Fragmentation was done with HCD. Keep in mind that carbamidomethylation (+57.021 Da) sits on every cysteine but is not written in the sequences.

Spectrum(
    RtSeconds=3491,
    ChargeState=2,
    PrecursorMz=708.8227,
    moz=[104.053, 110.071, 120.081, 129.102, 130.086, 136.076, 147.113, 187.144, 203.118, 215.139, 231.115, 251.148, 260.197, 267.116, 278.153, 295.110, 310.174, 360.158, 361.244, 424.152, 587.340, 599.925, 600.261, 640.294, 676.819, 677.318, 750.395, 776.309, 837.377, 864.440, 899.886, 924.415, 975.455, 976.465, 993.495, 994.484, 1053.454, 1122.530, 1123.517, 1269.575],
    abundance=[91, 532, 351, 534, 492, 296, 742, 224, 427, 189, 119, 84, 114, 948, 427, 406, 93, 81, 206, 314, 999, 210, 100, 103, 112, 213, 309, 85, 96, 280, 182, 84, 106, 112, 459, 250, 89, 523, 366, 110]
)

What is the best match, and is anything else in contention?
M[Oxidation]FEENYPETLK - 0.99

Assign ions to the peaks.
- y_1, 147.11
- y_2, 260.20
- y_3, 361.24
- y_5, 587.34
- y_6, 750.40
- y_7, 864.44
- y_8, 993.50
- y_9, 1122.53
- b_2, 295.11
- b_3, 424.15
- y_1-H2O, 129.10
- y_1-NH3, 130.09
- y_8-NH3, 976.47
- a_2, 267.12
- prec-CH4SO 2+, 676.82
- internal-TL-CO, 187.14
- internal-TL, 215.14
- immonium M, 104.05
- immonium F, 120.08
- immonium Y, 136.08

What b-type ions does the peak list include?
b2 and b3.

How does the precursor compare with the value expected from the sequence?
The deviation from the calculated m/z of 708.8212 is +2.1 ppm.